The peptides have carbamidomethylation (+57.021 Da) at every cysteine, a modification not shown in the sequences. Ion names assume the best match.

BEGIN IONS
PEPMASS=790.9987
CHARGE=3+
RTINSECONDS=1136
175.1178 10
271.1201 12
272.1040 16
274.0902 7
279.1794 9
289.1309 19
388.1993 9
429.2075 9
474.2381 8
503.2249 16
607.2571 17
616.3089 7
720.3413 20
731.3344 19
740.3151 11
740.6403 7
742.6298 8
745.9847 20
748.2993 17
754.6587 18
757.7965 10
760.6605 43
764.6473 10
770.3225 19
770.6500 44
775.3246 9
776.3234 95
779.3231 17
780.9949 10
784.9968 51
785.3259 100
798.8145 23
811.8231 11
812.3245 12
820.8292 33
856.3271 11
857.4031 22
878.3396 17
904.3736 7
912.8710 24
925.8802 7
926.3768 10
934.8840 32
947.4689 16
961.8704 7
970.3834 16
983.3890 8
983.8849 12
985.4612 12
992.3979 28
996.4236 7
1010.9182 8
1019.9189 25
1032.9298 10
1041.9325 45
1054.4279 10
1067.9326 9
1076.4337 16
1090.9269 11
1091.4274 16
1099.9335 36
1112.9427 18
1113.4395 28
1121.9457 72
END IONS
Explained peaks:
ion	m/z
y1	175.1178
y5	607.2571
y6	720.3413
y7	857.4031
y7^2	429.2075
y8	985.4612
y13^2	820.8292
y14^2	878.3396
y15^2	934.8840
y16^2	992.3979
y17^2	1041.9325
y18^2	1121.9457
y18^3	748.2993
b2	289.1309
b3	388.1993
b4	503.2249
b5	616.3089
b6	731.3344
b12^2	757.7965
y13-H2O^2	811.8231
y15-H2O^2	925.8802
y15-NH3^2	926.3768
y16-H2O^2	983.3890
y16-NH3^2	983.8849
y17-H2O^2	1032.9298
y18-H2O^2	1112.9427
y18-NH3^2	1113.4395
b2-H2O	271.1201
b2-NH3	272.1040
precursor-H2O^3	784.9968
precursor-NH3^3	785.3259
y13-H2O^2 iso1	812.3245
Peptide candidates: {"KCVDIDECTQVQHLCSQGR, carrying a calcium ion in place of two protons (+37.947 Da) at an undetermined site": "strong"}
Precursor neutral mass: 2369.974 Da

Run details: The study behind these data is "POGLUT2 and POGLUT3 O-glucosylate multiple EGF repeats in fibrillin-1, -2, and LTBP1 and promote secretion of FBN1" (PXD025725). Organism of origin: Homo sapiens. Conditions of this sample: strain: HEK293T; material: recombinant protein purified from conditioned medium; genotype: wild type; protein: LTBP1. The digest was prepared with trypsin. Spectra were acquired by HCD fragmentation; the instrument was Q Exactive.